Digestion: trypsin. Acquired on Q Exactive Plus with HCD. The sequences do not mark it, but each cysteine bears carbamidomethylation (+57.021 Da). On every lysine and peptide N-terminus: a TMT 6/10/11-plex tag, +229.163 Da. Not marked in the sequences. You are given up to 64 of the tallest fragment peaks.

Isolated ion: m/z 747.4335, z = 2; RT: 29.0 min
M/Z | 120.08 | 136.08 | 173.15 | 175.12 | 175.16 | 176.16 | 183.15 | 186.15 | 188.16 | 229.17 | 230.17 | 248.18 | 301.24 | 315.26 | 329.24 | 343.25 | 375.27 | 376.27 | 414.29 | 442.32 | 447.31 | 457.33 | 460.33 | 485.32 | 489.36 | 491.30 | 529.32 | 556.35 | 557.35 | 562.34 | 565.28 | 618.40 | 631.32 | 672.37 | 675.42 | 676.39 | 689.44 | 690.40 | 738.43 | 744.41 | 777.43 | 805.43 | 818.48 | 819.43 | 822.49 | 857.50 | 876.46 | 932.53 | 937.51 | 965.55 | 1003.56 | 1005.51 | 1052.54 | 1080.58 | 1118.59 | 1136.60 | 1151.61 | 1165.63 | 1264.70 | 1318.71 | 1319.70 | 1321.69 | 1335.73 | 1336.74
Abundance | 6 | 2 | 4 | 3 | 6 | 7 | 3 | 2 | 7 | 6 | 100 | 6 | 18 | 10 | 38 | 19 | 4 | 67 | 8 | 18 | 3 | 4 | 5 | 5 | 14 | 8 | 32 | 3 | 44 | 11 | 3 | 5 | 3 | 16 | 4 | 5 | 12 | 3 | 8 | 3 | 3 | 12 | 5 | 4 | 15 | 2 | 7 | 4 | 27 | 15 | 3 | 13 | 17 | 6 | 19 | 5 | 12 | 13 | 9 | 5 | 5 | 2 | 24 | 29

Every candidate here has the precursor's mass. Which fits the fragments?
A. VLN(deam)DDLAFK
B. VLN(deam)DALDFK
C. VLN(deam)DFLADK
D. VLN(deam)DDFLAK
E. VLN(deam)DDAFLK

Final answer: C, VLN(deam)DFLADK.

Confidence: 99%
Identified fragments:
120.08,imm. F
230.17,cleaved tag
301.24,a1
329.24,b1
376.27,y1
442.32,b2
491.30,y2
557.35,b3
562.34,y3
672.37,b4
675.42,y4
738.43,prec-H2O 2+
822.49,y5
932.53,b6
937.51,y6
1003.56,b7
1052.54,y7
1118.59,b8
1165.63,y8